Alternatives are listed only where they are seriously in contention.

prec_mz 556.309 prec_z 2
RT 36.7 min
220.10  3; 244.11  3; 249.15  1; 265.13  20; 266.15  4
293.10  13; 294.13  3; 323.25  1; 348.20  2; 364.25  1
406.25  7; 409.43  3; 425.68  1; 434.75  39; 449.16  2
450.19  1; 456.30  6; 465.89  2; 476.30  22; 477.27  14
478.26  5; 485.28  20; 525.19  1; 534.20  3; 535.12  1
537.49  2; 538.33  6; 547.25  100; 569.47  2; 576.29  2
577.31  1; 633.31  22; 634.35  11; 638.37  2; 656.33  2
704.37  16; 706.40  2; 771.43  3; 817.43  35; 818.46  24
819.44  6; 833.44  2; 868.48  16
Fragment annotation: 456.30 = y4 | 771.43 = y7 +SDL | 868.48 = y8 +P | 434.75 = y8 2+ | 485.28 = y9 2+ +T | 656.33 = b7
ID: AATPSDLPAIR [85%]
Modifications: none
Molecular formula: C48H82N14O16
Monoisotopic mass: 1110.6033 Da
Order not fixed by the main ion series: S5-L7, P8-R11

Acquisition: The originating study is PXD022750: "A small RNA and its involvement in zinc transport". Taxon: Haloferax volcanii. Sample details: strain: H66; genotype: wild type; material: cells; extract: cytosolic fraction; medium: Hv-Ca medium with uracil; time: exponential phase (OD650 0.6-0.74). enzyme=trypsin. The fragmentation method was CID, and the measurements were made on LTQ Orbitrap Velos.